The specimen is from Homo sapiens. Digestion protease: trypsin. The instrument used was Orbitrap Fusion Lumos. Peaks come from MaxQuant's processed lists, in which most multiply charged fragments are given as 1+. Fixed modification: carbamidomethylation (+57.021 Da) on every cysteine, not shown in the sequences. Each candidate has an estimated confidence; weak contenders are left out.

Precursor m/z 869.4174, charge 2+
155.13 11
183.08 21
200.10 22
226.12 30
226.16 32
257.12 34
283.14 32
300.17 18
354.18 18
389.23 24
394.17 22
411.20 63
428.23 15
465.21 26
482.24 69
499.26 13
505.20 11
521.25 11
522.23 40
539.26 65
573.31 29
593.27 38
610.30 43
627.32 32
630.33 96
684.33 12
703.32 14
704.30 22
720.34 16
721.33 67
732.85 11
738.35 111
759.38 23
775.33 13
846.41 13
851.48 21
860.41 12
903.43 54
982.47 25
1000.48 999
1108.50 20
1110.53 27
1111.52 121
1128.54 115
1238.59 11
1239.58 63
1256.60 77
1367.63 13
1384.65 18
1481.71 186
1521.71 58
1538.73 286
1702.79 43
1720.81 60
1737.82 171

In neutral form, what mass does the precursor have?
1736.820 Da, calculated as (m/z − 1.00728) × 2.

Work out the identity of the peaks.
ion	m/z
y1+ +K[+8.0142]	155.13
y2+ +A	226.16
y3+ +Y	389.23
y5+ +PS	573.31
y6+ +G	630.33
y7+ +E	759.38
y8+ +S	846.41
y9+ +G	903.43
y10+ +P	1000.48
y11+ +Q	1128.54
y12+ +Q	1256.60
y14+ +PQ	1481.71
y15+ +G	1538.73
b2+ +AQ	200.10
b3+ +G	257.12
b4+ +P	354.18
b5+ +Q	482.24
b6+ +Q	610.30
b7+ +Q	738.35
b11+	1108.50
y10-H2O+	982.47
y11-H2O+	1110.53
y11-NH3+	1111.52
y12-H2O+	1238.59
y12-NH3+	1239.58
y13-NH3+	1367.63
y13-NH3++	684.33
y14-NH3++	732.85
y15-NH3+	1521.71
b2-NH3+	183.08
b5-NH3+	465.21
b6-NH3+	593.27
b7-H2O+	720.34
b7-NH3+	721.33
precursor-H2O++	860.41
precursor+	1737.82
internal PQ	226.12
internal QGP	283.14
internal QGPQ	411.20

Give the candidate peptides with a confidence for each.
AQGPQQQPGSEGPSYAK[+8.0142] [0.99]

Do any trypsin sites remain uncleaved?
It has none.

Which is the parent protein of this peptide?
Mitochondrial import inner membrane translocase subunit TIM50 (TIMM50, Q3ZCQ8), residues 48 to 64.